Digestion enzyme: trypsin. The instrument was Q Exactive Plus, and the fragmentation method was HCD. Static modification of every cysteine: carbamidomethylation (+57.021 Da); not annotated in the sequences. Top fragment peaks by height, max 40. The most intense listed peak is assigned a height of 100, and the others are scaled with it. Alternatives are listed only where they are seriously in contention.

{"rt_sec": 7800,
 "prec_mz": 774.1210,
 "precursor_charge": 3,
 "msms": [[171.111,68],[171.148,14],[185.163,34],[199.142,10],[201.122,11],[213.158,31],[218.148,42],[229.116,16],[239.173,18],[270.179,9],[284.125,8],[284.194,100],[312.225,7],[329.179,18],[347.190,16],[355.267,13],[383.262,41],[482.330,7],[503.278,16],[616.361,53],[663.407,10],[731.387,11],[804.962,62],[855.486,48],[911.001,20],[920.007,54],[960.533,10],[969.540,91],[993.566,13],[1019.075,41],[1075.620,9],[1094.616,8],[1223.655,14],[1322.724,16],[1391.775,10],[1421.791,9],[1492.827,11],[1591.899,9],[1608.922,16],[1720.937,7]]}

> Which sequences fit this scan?
AVIVVETPADIVRLLDLGVEAK
Posterior probability: 99%

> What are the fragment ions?
b2 at 171.11 | int(VV-CO) at 171.15 | int(VI-CO) at 185.16 | int(VV) at 199.14 | y2-NH3 at 201.12 | int(VI) at 213.16 | y2 at 218.15 | int(VE) at 229.12 | int(LGV) at 270.18 | b3 at 284.19 | int(VIV) at 312.23 | y3-H2O at 329.18 | y3 at 347.19 | a4 at 355.27 | b4 at 383.26 | b5 at 482.33 | y5 at 503.28 | y6 at 616.36 | y12^2+ at 663.41 | y7 at 731.39 | y15^2+ at 804.96 | y16^2+ at 855.49 | y17-H2O^2+ at 911.00 | y17^2+ at 920.01 | y18-H2O^2+ at 960.53 | y18^2+ at 969.54 | y19^2+ at 1019.08 | y20^2+ at 1075.62 | y15-NH3 at 1591.90 | y15 at 1608.92

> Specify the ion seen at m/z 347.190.
m/z 347.190: y3, the last 3 residues (EAK), charge 1+.

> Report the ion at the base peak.
The peak at m/z 284.194 comes from b3, that is, the first 3 residues (AVI), charge 1+.